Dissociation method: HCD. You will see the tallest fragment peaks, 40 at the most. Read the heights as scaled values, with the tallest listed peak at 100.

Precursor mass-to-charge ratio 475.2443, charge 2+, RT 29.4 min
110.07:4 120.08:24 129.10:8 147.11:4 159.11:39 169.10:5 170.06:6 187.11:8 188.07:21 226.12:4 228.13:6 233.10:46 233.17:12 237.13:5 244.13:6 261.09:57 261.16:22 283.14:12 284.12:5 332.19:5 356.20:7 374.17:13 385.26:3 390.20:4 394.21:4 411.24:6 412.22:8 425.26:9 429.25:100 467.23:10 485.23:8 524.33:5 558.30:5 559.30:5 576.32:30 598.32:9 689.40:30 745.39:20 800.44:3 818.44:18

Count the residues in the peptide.
Length: 8 residues.

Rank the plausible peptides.
#1 MELFPANK, probability 0.99

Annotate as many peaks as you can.
y1 +K	147.11
y2 +N	261.16
y3 +A	332.19
y4 +P	429.25
y5 +F	576.32
y6 +L	689.40
y7 +E	818.44
b2 +ME	261.09
b3 +L	374.17
y1-H2O	129.10
y2-NH3	244.13
y4-H2O	411.24
y4-NH3	412.22
y7-H2O	800.44
a2	233.10
internal-PA	169.10
internal-PAN	283.14
internal-ELF	390.20
imm F	120.08

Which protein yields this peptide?
eIF5-mimic protein 2 (BZW1, Q7L1Q6), residues 216 to 223.

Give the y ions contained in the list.
y1, y2, y3, y4, y5, y6 and y7.

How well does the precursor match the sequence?
Theoretical m/z = 475.2442, thus error = +0.2 ppm.